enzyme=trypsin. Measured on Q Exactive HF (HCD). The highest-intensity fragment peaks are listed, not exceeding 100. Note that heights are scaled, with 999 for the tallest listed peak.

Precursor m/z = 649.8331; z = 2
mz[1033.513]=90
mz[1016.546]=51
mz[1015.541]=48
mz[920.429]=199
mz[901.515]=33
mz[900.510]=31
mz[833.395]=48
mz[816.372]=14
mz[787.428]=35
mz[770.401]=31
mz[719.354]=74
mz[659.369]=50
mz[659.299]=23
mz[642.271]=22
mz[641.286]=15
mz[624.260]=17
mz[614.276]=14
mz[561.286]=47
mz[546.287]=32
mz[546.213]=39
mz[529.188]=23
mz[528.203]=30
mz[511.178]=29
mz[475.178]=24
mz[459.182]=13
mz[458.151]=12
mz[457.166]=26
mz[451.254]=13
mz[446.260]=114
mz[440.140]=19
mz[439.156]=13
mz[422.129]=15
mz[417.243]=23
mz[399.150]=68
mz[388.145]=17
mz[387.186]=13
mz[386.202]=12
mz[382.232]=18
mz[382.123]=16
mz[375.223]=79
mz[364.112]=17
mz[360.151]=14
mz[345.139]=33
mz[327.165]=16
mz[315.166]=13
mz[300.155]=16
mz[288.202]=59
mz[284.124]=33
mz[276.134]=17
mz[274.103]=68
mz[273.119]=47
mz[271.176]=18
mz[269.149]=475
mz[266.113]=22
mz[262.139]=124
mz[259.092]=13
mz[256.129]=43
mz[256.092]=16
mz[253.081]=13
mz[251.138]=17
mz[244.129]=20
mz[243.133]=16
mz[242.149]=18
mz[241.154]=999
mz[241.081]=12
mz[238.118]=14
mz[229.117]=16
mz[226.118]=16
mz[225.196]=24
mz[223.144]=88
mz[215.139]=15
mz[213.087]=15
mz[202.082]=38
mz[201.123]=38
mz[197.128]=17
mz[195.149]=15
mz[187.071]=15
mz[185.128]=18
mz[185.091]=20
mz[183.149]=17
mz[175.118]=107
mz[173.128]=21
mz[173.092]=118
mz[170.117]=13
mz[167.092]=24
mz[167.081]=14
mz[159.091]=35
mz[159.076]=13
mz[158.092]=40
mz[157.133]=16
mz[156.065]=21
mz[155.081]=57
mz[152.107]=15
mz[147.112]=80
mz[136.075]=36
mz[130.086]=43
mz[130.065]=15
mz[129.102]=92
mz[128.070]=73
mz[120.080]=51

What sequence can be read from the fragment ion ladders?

A precursor at m/z 649.8331 with charge 2+ means a neutral mass of 1297.652 Da.

The y-ion series, read from the C-terminus, with a start of 19.018 (water plus a proton):
y1 175.118: +156.100 = R
y2 288.202: +113.084 = L/I
y3 417.243: +129.041 = E
y4 546.287: +129.044 = E
y5 659.369: +113.082 = L/I
y6 787.428: +128.059 = Q
y7 900.510: +113.082 = L/I
y8 1015.541: +115.031 = D
Taking the last y ion from MH+ leaves 283.12 = a gap, perhaps P + W

Take a proton (1.007) as the start and read the b series from the N-terminus:
b1 156.065: +155.058 = E with the terminal +26.02
b2 284.124: +128.059 = Q
b3 399.150: +115.026 = D

Assigned peptide (+26)-EQDLQLEELR, theoretical mass 1297.651 Da. Note that the steps do not separate L from I.

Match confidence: 0.90
Fragment assignments: 175.118 is y1 | 288.202 is y2 | 417.243 is y3 | 546.287 is y4 | 659.369 is y5 | 787.428 is y6 | 900.510 is y7 | 1015.541 is y8 | 156.065 is b1 | 284.124 is b2 | 399.150 is b3 | 158.092 is y1-17 | 271.176 is y2-17 | 770.401 is y6-17 | 266.113 is b2-18 | 382.123 is b3-17 | 128.070 is a1 | 256.129 is a2 | 901.515 is y7 isotope | 1016.546 is y8 isotope